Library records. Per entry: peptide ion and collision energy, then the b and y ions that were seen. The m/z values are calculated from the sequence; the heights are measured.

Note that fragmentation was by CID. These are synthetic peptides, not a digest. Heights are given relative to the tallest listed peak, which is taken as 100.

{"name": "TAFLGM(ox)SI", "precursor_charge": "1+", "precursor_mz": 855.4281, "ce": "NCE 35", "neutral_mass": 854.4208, "mz_array": [320.160,366.169,423.191,433.245,490.266,536.275,637.301,683.343,724.333,754.380], "intensity_array": [3,8,15,7,5,45,40,100,46,2], "ion": ["b3","y3","y4","b4","b5","y5","b6","y6","b7","y7"]}

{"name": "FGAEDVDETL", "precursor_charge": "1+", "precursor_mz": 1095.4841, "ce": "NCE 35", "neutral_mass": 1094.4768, "mz_array": [405.177,477.219,520.204,576.288,619.272,691.314,734.299,820.357,863.342,891.394,948.416,964.389], "intensity_array": [5,1,13,4,31,3,51,5,73,7,3,100], "ion": ["b4","y4","b5","y5","b6","y6","b7","y7","b8","y8","y9","b9"]}

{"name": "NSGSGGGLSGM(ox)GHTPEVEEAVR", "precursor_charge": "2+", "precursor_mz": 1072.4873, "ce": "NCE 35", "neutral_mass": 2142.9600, "mz_array": [345.224,474.267,603.310,612.304,630.284,657.281,685.822,702.378,717.316,721.802,757.849,774.338,814.391,831.421,842.902,871.412,900.379,921.373,928.473,943.439,971.950,978.395,985.431,1015.466,1029.521,1115.453,1166.580,1216.501,1223.601,1370.637,1427.658,1442.596,1514.690,1541.665,1670.708,1799.750,1969.856], "intensity_array": [3,7,10,3,2,1,1,13,2,2,3,1,1,3,4,5,8,2,100,6,19,2,4,9,40,13,8,32,17,2,9,5,8,4,3,4,4], "ion": ["y3","y4","y5","y11 2+","b8","b15 2+","y12 2+","y6","b9","b16 2+","y14 2+","b10","y15 2+","y7","y16 2+","y17 2+","b19 2+","b11","y8","y19 2+","y20 2+","b12","b21 2+","y21 2+","y9","b13","y10","b14","y11","y12","y13","b16","y14","b17","b18","b19","b21"]}

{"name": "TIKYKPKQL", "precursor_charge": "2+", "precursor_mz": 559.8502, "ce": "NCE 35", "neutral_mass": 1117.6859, "mz_array": [215.139,243.158,260.160,343.234,388.255,430.274,452.784,485.308,494.303,506.297,509.326,613.403,634.392,776.466,859.540,904.561], "intensity_array": [5,6,5,4,1,6,100,52,32,17,4,14,9,42,14,31], "ion": ["b2","y4 2+","y2","b3","y3","b7 2+","y7 2+","y4","b8 2+","b4","y8 2+","y5","b5","y6","b7","y7"]}

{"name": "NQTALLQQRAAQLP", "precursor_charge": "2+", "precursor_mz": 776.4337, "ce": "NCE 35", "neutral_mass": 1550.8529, "mz_array": [357.213,499.287,598.331,641.362,655.389,662.360,718.902,719.412,783.447,897.479,911.506,1024.590,1053.580,1124.617,1195.654,1323.713], "intensity_array": [1,2,4,3,5,34,100,60,1,2,3,2,2,2,6,8], "ion": ["y3","y5","b11 2+","b6","y6","b12 2+","b13 2+","y13 2+","y7","b8","y8","y9","b9","b10","b11","b12"]}

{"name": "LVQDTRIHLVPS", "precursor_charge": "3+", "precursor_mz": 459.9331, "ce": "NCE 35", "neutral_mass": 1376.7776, "mz_array": [203.103,213.160,276.661,302.171,341.218,411.253,415.255,482.272,519.291,538.814,583.320,588.348,632.854,636.875,963.537], "intensity_array": [78,6,1,14,1,1,1,5,4,19,29,100,4,1,4], "ion": ["y2","b2","y5 2+","y3","b3","y7 2+","y4","b8 2+","y9 2+","b9 2+","y10 2+","b10 2+","y11 2+","b11 2+","b8"]}

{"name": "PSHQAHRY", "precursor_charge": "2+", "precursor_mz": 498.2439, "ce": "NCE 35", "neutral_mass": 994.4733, "mz_array": [182.081,273.643,322.151,338.182,406.202,407.707,450.210,475.241,521.247,546.278,658.306,674.337,811.396,898.428], "intensity_array": [2,1,3,14,100,37,54,26,6,34,9,41,5,2], "ion": ["y1","y4 2+","b3","y2","y6 2+","b7 2+","b4","y3","b5","y4","b6","y5","y6","y7"]}

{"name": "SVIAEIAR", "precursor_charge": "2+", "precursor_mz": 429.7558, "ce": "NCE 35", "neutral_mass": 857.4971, "mz_array": [175.119,187.108,246.156,300.192,336.706,359.240,371.229,386.240,488.283,500.271,559.320,613.356,672.404,684.393], "intensity_array": [5,33,5,17,41,8,10,3,18,5,43,3,100,3], "ion": ["y1","b2","y2","b3","y6 2+","y3","b4","y7 2+","y4","b5","y5","b6","y6","b7"]}

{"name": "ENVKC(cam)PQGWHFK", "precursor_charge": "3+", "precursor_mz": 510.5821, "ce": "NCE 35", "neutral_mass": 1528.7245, "mz_array": [450.230,530.245,594.293,643.827,674.341], "intensity_array": [40,20,100,80,60], "ion": ["y7 2+","y8 2+","y9 2+","y10 2+","y5"]}

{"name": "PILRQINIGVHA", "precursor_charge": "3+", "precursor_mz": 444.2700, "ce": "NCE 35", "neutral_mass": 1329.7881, "mz_array": [211.144,227.114,248.648,304.698,324.228,326.182,361.240,383.204,418.261,426.240,474.803,480.329,496.288,503.314,504.291,552.848,560.833,608.388,610.331,617.375,621.378,835.515,1005.620,1007.574], "intensity_array": [8,7,2,7,2,2,11,16,26,77,5,5,15,10,9,16,100,8,10,44,2,1,2,1], "ion": ["b2","y2","y5 2+","b5 2+","b3","y3","b6 2+","y4","b7 2+","y8 2+","b8 2+","b4","y5","b9 2+","y9 2+","b10 2+","y10 2+","b5","y6","y11 2+","b11 2+","b7","b9","y9"]}

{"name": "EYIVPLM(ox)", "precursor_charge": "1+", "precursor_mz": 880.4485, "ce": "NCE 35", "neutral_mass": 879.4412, "mz_array": [279.137,376.190,406.197,475.258,505.266,602.318,715.403], "intensity_array": [3,100,2,6,4,3,15], "ion": ["y2","y3","b3","y4","b4","b5","b6"]}